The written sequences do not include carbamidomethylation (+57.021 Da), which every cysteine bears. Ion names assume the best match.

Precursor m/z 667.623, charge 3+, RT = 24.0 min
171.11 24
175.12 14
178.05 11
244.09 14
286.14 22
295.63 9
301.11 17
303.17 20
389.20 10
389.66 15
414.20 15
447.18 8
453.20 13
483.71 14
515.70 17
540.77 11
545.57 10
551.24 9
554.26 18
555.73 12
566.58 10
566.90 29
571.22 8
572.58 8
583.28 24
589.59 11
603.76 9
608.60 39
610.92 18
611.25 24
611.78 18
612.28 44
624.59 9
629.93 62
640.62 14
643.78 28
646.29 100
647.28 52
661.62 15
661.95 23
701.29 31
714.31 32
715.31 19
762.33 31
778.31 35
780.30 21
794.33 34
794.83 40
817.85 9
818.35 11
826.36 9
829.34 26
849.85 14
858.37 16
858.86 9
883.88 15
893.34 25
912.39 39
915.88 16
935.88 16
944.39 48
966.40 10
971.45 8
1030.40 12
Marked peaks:
* 175.12 = y1 +R
* 453.20 = y3 +MM(ox)
* 295.63 = y4^2+ +H
* 647.28 = y5 +G
* 778.31 = y6 +M
* 389.66 = y6^2+
* 893.34 = y7 +D
* 447.18 = y7^2+
* 1030.40 = y8 +H
* 515.70 = y8^2+
* 643.78 = y10^2+ +KQ
* 701.29 = y11^2+ +D
* 794.33 = y12^2+ +W
* 858.37 = y13^2+ +Q
* 572.58 = y13^3+
* 915.88 = y14^2+ +D
* 610.92 = y14^3+
* 944.39 = y15^2+ +G
* 629.93 = y15^3+
* 171.11 = b2 +IG
* 286.14 = b3 +D
* 414.20 = b4 +Q
* 715.31 = b6 +WD
* 971.45 = b8 +KQ
* 612.28 = b10^2+ +HD
* 389.20 = y3-CH4SO
* 583.28 = y5-CH4SO
* 714.31 = y6-CH4SO
* 829.34 = y7-CH4SO
* 966.40 = y8-CH4SO
* 483.71 = y8-CH4SO^2+
* 571.22 = y9-NH3^2+
* 611.78 = y10-CH4SO^2+
* 762.33 = y12-CH4SO^2+
* 826.36 = y13-CH4SO^2+
* 849.85 = y13-NH3^2+
* 883.88 = y14-CH4SO^2+
* 912.39 = y15-CH4SO^2+
* 935.88 = y15-NH3^2+
* 603.76 = b10-NH3^2+
* 646.29 = prec-CH4SO^3+
* 661.62 = prec-H2O^3+
* 661.95 = prec-NH3^3+
* 244.09 = int. DQ
* 301.11 = int. GDQ
* 611.25 = y14^3+ M+1
* 794.83 = y12^2+ M+1
Call: IGDQWDKQHDMGHMM(ox)R
Assignment confidence: 0.50
Close rivals: IGDQWDKQHDMGHM(ox)MR [0.50]
The site of the modification is ambiguous.
Protein: Fibronectin (FN1, P02751) | Position in protein: 480-495 | Taxon: Homo sapiens | Observed mass: 1999.847 Da

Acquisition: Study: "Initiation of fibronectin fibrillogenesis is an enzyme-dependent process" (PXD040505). The sample was taken from Homo sapiens. enzyme=trypsin. The fragmentation method was HCD.